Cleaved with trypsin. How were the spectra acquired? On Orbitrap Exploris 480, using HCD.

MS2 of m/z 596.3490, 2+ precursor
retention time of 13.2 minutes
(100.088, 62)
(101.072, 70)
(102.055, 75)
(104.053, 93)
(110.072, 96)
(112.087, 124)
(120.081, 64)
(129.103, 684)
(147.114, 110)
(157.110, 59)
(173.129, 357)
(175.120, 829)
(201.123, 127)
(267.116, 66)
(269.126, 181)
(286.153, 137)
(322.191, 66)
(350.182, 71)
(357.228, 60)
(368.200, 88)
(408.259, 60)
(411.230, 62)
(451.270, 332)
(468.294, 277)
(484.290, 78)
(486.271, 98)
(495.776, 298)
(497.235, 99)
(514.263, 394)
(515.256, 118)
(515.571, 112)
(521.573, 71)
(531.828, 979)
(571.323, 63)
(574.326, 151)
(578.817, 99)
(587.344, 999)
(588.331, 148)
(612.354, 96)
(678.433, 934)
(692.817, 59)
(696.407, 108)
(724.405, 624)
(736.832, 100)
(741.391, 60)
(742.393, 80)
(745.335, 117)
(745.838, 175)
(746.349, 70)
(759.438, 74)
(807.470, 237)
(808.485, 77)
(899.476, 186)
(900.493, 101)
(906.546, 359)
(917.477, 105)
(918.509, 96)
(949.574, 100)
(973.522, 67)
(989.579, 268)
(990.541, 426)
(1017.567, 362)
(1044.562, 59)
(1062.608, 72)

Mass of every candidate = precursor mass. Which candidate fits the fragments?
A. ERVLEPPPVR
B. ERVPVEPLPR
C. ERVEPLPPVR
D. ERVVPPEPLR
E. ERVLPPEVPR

Choose C, ERVEPLPPVR.

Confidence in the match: very strong
Identified fragments: 102.055 = a1, 112.087 = Imm-R-NH3, 157.110 = y1-H2O, 175.120 = y1, 269.126 = b2-NH3, 286.153 = b2, 357.228 = a3, 368.200 = b3-NH3, 411.230 = b7 2+, 451.270 = y4-NH3, 468.294 = y4, 486.271 = a4, 497.235 = b4-NH3, 514.263 = b4, 531.828 = y9 2+, 587.344 = precursor-H2O 2+, 678.433 = y6, 696.407 = a6, 724.405 = b6, 807.470 = y7, 900.493 = b8-H2O, 906.546 = y8, 918.509 = b8, 989.579 = a9, 1017.567 = b9